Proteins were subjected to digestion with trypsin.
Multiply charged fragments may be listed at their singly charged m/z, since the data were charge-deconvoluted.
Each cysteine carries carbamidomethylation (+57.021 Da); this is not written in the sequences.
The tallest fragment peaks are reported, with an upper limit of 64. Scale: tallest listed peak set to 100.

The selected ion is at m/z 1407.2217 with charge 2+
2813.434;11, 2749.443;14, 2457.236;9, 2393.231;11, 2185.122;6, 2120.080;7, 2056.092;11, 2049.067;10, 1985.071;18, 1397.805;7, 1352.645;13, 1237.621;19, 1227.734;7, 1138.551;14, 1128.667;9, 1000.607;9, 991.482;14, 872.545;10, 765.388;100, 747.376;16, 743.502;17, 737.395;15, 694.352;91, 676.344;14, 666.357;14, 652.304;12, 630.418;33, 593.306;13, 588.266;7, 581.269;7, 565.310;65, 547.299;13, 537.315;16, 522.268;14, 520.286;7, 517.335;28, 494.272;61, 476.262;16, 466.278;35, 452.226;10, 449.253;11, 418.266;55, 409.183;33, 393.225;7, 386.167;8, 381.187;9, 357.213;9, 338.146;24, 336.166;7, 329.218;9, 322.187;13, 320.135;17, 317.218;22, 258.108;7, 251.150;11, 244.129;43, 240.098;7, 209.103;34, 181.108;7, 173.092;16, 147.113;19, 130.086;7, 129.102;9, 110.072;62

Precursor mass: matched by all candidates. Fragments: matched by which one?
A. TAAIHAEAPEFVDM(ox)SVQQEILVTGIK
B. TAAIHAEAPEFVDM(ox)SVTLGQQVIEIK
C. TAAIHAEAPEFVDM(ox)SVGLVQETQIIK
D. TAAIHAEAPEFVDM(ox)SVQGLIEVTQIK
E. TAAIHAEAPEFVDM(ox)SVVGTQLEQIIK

Which one? A, TAAIHAEAPEFVDM(ox)SVQQEILVTGIK. The b and y ions that match come to 24 for A, 17 for B, 17 for C, 18 for D and 17 for E.

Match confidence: very strong
Fragment ions: Imm-H (110.072) | y1-H2O (129.102) | y1-NH3 (130.086) | y1 (147.113) | b2 (173.092) | internal HA-CO (181.108) | internal HA (209.103) | internal QE-H2O (240.098) | b3 (244.129) | internal IH (251.150) | internal QE (258.108) | y3 (317.218) | internal HAE-H2O (320.135) | internal AIH (322.187) | a4 (329.218) | internal HAE (338.146) | b4 (357.213) | internal QQE (386.167) | internal AAIH (393.225) | internal HAEA (409.183) | y4 (418.266) | a5 (466.278) | b5-H2O (476.262) | b5 (494.272) | y5 (517.335) | a6 (537.315) | b6-H2O (547.299) | b6 (565.310) | internal PEFVD (588.266) | y6 (630.418) | a7 (666.357) | b7-H2O (676.344) | b7 (694.352) | a8 (737.395) | y7 (743.502) | b8-H2O (747.376) | b8 (765.388) | y8 (872.545) | b10 (991.482) | y9 (1000.607) | y10 (1128.667) | b11 (1138.551) | y11 (1227.734) | b12 (1237.621) | b13 (1352.645) | y13-CH4SO (1397.805) | y18-CH4SO (1985.071) | y18 (2049.067) | y19-CH4SO (2056.092) | y19 (2120.080) | y22-CH4SO (2393.231) | y22 (2457.236) | precursor (2813.434)